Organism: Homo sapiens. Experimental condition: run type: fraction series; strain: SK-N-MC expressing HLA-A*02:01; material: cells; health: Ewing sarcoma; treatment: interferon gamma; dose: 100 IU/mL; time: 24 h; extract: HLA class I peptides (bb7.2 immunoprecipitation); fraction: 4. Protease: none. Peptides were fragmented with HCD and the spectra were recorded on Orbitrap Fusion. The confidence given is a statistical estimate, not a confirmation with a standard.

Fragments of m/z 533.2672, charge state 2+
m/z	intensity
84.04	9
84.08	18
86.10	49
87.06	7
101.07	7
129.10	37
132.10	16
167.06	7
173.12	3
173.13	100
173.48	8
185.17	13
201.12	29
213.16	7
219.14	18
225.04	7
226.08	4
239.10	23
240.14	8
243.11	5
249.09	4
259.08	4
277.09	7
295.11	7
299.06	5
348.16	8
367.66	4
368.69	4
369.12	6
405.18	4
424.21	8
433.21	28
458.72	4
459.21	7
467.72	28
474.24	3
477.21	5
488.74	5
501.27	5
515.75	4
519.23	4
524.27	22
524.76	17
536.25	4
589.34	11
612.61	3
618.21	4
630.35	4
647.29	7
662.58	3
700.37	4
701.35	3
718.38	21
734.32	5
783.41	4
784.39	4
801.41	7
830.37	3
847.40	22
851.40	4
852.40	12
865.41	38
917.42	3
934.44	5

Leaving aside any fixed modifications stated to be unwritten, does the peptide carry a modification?
Yes; oxidation on M3.

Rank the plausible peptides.
SLM(ox)EKNQSL
Estimated probability: 99%

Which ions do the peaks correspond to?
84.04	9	imm(E-H2O)
84.08	18	imm(K-NH3)
86.10	49	imm(L/I)
87.06	7	imm(N)
101.07	7	imm(Q)
129.10	37	n/a
132.10	16	y1
167.06	7	n/a
173.12	3	n/a
173.13	100	a2
173.48	8	n/a
185.17	13	n/a
201.12	29	b2
213.16	7	n/a
219.14	18	y2
225.04	7	n/a
226.08	4	n/a
239.10	23	n/a
240.14	8	n/a
243.11	5	int(NQ)
249.09	4	int(M(ox)E-CO)
259.08	4	int(M(ox)E-H2O)
277.09	7	int(M(ox)E)
295.11	7	n/a
299.06	5	n/a
348.16	8	b3
367.66	4	n/a
368.69	4	n/a
369.12	6	n/a
405.18	4	int(M(ox)EK)
424.21	8	b7 2+
433.21	28	y7 2+
458.72	4	b8-H2O 2+
459.21	7	b8-NH3 2+
467.72	28	b8 2+
474.24	3	n/a
477.21	5	b4
488.74	5	n/a
501.27	5	parent-CH4SO 2+
515.75	4	n/a
519.23	4	int(M(ox)EKN)
524.27	22	parent-H2O 2+
524.76	17	parent-NH3 2+
536.25	4	n/a
589.34	11	y5
612.61	3	n/a
618.21	4	n/a
630.35	4	n/a
647.29	7	n/a
662.58	3	n/a
700.37	4	y6-H2O
701.35	3	y6-NH3
718.38	21	y6
734.32	5	n/a
783.41	4	b7-CH4SO
784.39	4	n/a
801.41	7	y7-CH4SO
830.37	3	b7-NH3
847.40	22	b7
851.40	4	n/a
852.40	12	n/a
865.41	38	y7
917.42	3	b8-NH3
934.44	5	b8